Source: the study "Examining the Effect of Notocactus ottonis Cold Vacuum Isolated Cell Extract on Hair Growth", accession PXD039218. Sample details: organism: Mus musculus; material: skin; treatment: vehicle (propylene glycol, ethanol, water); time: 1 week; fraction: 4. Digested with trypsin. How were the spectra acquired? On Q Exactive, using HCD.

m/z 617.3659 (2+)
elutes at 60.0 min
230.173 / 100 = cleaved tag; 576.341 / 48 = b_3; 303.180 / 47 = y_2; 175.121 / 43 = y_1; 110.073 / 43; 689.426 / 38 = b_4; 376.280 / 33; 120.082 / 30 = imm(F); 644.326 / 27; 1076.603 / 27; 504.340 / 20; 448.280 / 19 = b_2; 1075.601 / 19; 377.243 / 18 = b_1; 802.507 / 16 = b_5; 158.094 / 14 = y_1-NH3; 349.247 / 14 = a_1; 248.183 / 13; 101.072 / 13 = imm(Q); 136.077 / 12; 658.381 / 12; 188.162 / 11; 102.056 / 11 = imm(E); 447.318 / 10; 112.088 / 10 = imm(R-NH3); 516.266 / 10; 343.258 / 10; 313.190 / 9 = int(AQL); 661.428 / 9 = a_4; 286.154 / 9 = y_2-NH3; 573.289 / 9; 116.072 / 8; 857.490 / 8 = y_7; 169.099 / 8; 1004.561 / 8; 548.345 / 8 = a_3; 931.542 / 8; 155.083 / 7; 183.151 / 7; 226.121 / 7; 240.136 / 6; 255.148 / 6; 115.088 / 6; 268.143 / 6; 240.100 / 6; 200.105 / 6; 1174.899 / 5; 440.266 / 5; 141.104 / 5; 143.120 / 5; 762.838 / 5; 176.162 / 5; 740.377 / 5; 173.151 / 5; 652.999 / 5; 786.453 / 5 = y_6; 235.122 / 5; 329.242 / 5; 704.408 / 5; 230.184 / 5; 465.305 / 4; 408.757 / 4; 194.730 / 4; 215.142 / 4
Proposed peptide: [+229.1629]-FAQLIEQR - near certain
Formula: C53[13C]4H93N14[15N]O15; Monoisotopic mass: 1232.7080 Da; Bond coverage: 7 of 7; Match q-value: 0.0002; Protein: Lysophosphatidic acid phosphatase type 6 (Acp6, Q8BP40); Location: 265-272; Neutral mass: 1232.717 Da